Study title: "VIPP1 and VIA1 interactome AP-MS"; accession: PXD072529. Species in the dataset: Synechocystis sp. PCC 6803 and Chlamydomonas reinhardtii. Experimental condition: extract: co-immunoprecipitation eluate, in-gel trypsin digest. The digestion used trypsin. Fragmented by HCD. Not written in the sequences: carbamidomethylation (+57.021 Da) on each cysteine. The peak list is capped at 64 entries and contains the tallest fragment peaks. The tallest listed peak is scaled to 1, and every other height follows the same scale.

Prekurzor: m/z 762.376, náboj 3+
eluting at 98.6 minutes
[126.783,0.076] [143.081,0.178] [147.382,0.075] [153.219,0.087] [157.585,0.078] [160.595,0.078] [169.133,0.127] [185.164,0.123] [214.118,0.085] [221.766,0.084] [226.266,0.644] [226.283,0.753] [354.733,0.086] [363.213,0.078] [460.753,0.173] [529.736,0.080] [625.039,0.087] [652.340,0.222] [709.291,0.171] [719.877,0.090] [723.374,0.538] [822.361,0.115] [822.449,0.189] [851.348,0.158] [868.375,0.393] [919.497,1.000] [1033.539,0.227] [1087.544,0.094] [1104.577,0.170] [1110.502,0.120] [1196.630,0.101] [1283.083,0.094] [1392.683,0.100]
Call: AAANQDPAELEAANPVASW[+3.9949]LSR 35%; alternatively other 65%
Peak labels: 143.08 (b2+); 214.12 (b3+); 652.34 (y5+); 723.37 (y6+); 822.45 (y7+); 851.35 (b9-NH3+); 868.38 (b9+); 919.50 (y8+); 1033.54 (y9+); 1087.54 (y10-NH3+); 1104.58 (y10+); 1110.50 (b11+)